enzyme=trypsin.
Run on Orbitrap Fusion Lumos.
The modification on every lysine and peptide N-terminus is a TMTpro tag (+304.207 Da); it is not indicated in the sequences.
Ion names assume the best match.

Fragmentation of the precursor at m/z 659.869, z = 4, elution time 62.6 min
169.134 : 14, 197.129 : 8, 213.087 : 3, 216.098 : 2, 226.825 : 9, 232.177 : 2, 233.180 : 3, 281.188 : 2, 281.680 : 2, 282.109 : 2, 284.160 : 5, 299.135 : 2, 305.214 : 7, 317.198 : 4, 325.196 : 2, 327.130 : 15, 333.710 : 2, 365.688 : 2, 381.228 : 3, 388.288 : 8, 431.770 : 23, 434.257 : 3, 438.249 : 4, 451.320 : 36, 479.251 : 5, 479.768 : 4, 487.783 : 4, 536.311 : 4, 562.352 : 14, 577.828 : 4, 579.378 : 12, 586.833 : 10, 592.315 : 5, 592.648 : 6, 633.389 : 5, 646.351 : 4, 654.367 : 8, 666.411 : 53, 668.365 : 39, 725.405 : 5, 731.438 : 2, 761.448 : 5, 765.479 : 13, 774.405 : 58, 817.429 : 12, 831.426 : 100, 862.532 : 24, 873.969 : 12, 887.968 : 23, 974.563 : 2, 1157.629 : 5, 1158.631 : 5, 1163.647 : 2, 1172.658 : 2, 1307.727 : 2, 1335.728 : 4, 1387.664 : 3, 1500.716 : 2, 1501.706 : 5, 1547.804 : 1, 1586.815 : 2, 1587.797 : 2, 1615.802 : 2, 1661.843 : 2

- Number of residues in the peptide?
  Number of residues: 18.

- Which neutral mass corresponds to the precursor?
  First m/z − 1.00728, then × 4: 2635.447 Da.

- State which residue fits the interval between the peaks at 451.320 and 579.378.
  A difference of 128.058 is observed; it matches glutamine (Q), residue mass 128.059.

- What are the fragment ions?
  451.320 y1+
579.378 y2+
666.411 y3+
333.710 y3++
765.479 y4+
862.532 y5+
431.770 y5++
434.257 b1+
479.768 b6++
536.311 b7++
1172.658 b8+
586.833 b8++
1335.728 b9+
668.365 b9++
1547.804 b11+
774.405 b11++
1661.843 b12+
831.426 b12++
887.968 b13++
562.352 y2-NH3+
281.680 y2-NH3++
325.196 y3-NH3++
577.828 b8-H2O++
1307.727 a9+
169.134 PV-CO internal
197.129 PV internal
213.087 PD internal
216.098 SQ internal
284.160 PVS internal
327.130 PDN internal
305.214 intact tag

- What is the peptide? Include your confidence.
  EAARPEITYPDNLPVSQK
Chance of being right: 99%

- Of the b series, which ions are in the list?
  b1, b6, b7, b8, b9, b11, b12 and b13.

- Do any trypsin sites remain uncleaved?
  None were missed.